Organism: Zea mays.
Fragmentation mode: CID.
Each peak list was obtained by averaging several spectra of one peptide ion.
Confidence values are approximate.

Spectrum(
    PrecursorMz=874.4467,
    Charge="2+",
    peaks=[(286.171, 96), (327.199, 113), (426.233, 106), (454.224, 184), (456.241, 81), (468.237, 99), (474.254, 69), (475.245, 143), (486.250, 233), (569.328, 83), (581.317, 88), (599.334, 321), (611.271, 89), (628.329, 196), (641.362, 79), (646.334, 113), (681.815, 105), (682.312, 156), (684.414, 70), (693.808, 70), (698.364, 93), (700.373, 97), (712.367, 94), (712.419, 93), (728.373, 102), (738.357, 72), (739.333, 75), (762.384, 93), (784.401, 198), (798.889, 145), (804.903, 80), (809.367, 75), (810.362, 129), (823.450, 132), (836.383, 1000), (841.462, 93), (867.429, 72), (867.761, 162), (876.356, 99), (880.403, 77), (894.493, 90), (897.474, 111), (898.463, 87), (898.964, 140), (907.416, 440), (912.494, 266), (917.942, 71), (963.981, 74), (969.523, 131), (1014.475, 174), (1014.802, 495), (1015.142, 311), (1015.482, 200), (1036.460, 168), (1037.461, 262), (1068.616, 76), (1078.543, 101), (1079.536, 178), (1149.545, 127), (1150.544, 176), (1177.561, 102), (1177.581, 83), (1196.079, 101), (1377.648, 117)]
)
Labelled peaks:
y5: 611.271
y6 +A: 682.312
y7 +G: 739.333
y8 +P: 836.383
y9 +A: 907.416
y10 +E: 1036.460
y11 +L: 1149.545
y13 +DI: 1377.648
b5: 486.250
b6 +I: 599.334
b7 +L: 712.419
b8 +E: 841.462
b9 +A: 912.494
b5-18: 468.237
b6-18: 581.317
b8-18: 823.450
b9-18: 894.493
a7: 684.414
y11 isotope: 1150.544
Hits:
1) SLGIDILEAPGATGDYR (prob. 99%)
Calculated mass: 1746.8788 Da | Cleavages seen: 9 of 16